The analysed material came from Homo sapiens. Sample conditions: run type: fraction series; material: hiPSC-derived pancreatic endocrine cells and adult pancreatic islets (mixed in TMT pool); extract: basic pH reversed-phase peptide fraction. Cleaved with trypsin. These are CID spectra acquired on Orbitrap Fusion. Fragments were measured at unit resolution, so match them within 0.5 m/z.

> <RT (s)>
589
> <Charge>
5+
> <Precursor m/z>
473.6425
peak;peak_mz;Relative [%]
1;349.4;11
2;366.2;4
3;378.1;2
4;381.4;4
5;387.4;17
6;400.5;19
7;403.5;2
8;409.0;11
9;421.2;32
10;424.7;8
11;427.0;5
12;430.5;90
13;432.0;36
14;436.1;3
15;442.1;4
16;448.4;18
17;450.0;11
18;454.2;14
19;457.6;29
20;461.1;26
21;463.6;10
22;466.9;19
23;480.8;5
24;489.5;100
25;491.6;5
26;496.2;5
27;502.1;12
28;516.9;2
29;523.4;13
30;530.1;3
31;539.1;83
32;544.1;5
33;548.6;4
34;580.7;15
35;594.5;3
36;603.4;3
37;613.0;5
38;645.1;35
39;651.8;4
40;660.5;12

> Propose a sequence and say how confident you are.
[TMT6plex]-M[Oxidation]REHVM[Oxidation]NEVDTNK[TMT6plex]DR
Confidence in the match: high, 90%
Close rivals: none

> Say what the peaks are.
432.0 y5 2+ | 539.1 y7 2+ | 603.4 y8 2+ | 660.5 y9 2+ | 400.5 b4 2+ | 450.0 b5 2+ | 523.4 b6 2+ | 580.7 b7 2+ | 387.4 b7 3+ | 645.1 b8 2+ | 430.5 b8 3+ | 463.6 b9 3+ | 489.5 y6 2+ or y10 3+

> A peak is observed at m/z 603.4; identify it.
It is y8 2+ at m/z 603.4: the last 8 residues (EVDTNKDR), charge 2+.